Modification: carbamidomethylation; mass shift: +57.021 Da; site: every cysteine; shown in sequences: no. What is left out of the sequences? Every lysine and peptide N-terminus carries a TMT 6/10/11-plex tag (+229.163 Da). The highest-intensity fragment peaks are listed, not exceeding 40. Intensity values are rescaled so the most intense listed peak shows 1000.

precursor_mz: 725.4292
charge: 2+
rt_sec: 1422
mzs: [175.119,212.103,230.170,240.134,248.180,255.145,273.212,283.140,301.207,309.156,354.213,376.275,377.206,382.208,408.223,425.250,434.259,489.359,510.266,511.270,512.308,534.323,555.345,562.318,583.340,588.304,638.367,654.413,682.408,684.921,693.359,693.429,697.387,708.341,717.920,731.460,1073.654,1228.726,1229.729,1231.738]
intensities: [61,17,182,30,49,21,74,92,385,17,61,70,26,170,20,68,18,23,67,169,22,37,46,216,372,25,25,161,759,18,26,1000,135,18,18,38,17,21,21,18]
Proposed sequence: M(ox)TQLGGQIK
Confidence: probable
Theoretical neutral mass: 1448.8427 Da
Precursor mass error: +0.8 ppm
Backbone bonds with an ion: 4 of 8
Precursor neutral mass: 1448.844 Da
Fragment ions: p-CH4SO++ (693.429) | whole tag (230.170) | y1 (376.275) | y5 (731.460) | b1 (377.206) | b3-H2O (588.304) | y2 (489.359) | y8 (1073.654)

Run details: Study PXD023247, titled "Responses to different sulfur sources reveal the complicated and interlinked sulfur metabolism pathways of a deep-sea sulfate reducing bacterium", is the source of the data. Source organism: Oceanidesulfovibrio marinus. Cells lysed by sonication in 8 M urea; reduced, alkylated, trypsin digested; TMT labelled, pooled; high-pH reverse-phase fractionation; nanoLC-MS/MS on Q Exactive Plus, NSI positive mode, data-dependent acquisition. Digestion enzyme: trypsin. Fragmentation by HCD; spectra measured on Q Exactive Plus.